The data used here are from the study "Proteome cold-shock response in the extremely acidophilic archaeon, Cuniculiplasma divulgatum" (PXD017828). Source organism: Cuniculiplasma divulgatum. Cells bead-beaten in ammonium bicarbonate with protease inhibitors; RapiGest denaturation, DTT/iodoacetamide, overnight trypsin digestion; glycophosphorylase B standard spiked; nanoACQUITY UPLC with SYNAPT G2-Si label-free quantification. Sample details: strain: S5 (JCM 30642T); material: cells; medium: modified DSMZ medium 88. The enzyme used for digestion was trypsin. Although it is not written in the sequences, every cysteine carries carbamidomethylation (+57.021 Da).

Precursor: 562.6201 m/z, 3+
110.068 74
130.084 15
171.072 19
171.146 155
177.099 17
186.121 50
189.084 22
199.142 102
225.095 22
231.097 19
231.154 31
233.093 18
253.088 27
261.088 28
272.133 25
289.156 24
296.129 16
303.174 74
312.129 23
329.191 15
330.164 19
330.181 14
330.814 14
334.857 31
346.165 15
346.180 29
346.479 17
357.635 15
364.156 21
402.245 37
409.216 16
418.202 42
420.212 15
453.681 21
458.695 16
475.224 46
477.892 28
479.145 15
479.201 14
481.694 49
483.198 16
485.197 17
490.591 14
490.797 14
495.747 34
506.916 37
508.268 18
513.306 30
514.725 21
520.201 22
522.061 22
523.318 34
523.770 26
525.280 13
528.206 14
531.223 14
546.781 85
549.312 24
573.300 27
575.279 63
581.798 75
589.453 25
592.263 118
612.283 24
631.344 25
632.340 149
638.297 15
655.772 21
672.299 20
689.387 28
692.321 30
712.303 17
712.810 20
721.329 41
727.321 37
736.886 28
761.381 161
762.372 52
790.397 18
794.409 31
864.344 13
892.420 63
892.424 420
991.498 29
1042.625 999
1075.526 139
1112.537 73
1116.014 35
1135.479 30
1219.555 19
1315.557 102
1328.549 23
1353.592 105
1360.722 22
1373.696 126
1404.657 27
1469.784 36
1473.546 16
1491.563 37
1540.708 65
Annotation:
m/z 508.27: y4
m/z 1469.78: y12
m/z 130.08: y1-NH3
m/z 761.38: b13-H2O++
m/z 189.08: a2
Proposed peptides: {"SEETIRDPLHPYTK": "low", "NPVRASEIGESRNEK": "very low"}
Different peptides fit this precursor.
Precursor neutral mass: 1684.838 Da